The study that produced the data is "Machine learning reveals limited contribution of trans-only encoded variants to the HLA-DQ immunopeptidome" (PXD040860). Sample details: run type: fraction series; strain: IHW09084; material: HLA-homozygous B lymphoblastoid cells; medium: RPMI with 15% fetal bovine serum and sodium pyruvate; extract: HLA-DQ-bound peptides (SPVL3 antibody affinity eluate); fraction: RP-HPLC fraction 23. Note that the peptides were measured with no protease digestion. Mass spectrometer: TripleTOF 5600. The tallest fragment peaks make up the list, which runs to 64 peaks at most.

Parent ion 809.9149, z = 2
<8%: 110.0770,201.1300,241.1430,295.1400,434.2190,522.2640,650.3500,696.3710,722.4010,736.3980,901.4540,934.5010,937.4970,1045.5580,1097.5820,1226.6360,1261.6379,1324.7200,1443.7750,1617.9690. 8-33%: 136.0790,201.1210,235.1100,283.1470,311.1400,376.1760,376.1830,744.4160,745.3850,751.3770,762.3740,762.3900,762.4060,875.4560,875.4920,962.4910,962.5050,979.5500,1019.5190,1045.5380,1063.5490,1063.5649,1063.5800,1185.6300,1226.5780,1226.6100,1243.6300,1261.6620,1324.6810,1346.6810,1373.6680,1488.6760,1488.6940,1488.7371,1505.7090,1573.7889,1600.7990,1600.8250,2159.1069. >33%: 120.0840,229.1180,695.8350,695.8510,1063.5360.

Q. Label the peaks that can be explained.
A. [(522.26, "y4"), (979.55, "y8"), (1243.63, "y10"), (695.85, "y11(2+)"), (1505.71, "y12"), (229.12, "b2"), (376.18, "b3"), (1097.58, "b9"), (1324.72, "b11"), (736.40, "b12(2+)"), (762.39, "y6-NH3"), (875.46, "y7-NH3"), (962.51, "y8-NH3"), (1063.55, "y9-NH3"), (1226.61, "y10-NH3"), (1373.67, "y11-NH3"), (1488.69, "y12-NH3"), (201.12, "a2")]

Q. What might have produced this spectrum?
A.
  IDFYTSITRARFE | high